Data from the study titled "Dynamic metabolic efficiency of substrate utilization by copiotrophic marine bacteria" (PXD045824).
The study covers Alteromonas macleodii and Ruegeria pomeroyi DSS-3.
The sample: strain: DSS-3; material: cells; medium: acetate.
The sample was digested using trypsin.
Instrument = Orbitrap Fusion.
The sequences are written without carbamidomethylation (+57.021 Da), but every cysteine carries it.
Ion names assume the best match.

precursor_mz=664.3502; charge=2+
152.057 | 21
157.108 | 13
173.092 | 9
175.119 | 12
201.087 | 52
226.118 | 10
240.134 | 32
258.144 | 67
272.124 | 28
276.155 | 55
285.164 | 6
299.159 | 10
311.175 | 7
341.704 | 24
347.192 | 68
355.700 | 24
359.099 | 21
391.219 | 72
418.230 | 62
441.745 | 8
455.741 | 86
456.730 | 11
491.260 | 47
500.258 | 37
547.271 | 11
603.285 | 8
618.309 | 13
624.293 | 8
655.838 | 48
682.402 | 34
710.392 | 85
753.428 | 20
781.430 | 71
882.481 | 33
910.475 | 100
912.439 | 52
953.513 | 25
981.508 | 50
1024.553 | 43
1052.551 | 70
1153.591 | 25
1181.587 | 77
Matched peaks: 173.092 [int(AE-CO)], 201.087 [int(AE)], 258.144 [y2-H2O], 272.124 [int(AEA)], 276.155 [y2], 285.164 [b2], 299.159 [b6++], 347.192 [y3], 355.700 [b7++], 391.219 [b8++], 418.230 [y4], 455.741 [b9++], 491.260 [b10++], 500.258 [b5], 547.271 [y5], 618.309 [y6], 655.838 [precursor-NH3++], 682.402 [a7], 710.392 [b7], 781.430 [b8], 882.481 [a9], 910.475 [b9], 953.513 [a10], 981.508 [b10], 1024.553 [a11], 1052.551 [b11], 1153.591 [y12-H2O], 1181.587 [b12]
Candidate: RQASGPIAEAAEK
Match confidence: confident
Error: -2.5 ppm | Intensity explained: 84% | Bonds covered: 9 of 12 | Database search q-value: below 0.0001 | Source protein: Small ribosomal subunit protein uS2 (rpsB, Q5LRZ4) | Order not shown by the fragments: R1-Q2, A3-G5